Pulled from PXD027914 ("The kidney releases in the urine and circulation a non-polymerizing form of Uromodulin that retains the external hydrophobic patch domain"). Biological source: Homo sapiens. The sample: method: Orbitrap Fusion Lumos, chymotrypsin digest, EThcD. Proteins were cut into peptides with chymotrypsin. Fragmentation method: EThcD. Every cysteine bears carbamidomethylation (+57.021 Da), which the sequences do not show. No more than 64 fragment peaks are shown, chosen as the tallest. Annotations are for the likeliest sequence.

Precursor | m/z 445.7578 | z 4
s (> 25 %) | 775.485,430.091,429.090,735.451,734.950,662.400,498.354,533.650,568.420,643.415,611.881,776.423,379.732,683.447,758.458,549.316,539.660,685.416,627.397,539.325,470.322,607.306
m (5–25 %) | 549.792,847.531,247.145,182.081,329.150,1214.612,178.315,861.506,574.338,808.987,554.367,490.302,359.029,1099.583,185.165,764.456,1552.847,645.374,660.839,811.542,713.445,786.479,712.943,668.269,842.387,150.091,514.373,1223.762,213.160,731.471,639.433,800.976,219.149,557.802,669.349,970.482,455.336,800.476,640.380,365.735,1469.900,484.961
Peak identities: 182.081 -> y1 +Y; 329.150 -> y2 +F; 557.802 -> y9(2+); 842.387 -> z7; 970.482 -> z8 +K; 549.792 -> z9(2+) +K; 607.306 -> z10(2+) +D; 776.423 -> z13(2+) +KPI; 213.160 -> b2 +VI; 533.650 -> b14(3+); 455.336 -> c4; 568.420 -> c5 +I; 683.447 -> c6 +D; 811.542 -> c7 +K; 470.322 -> c8(2+) +K; 554.367 -> c10(2+) +AP; 611.881 -> c11(2+) +D; 685.416 -> c12(2+) +F; 734.950 -> c13(2+) +V; 490.302 -> c13(3+); 539.325 -> c14(3+) +F; 1099.583 -> z9+1; 1214.612 -> z10+1; 1552.847 -> z13+1; 185.165 -> a2; 539.660 -> c14(3+)+i; 735.451 -> c13(2+)+i
Peptide: VIKPIDKKAPDFVFY
How sure: confident, 99%
Chemical formula: C88H134N18O21; Precursor error: +2.8 ppm; Matched intensity: 44%; Cleavages seen: 11 of 14; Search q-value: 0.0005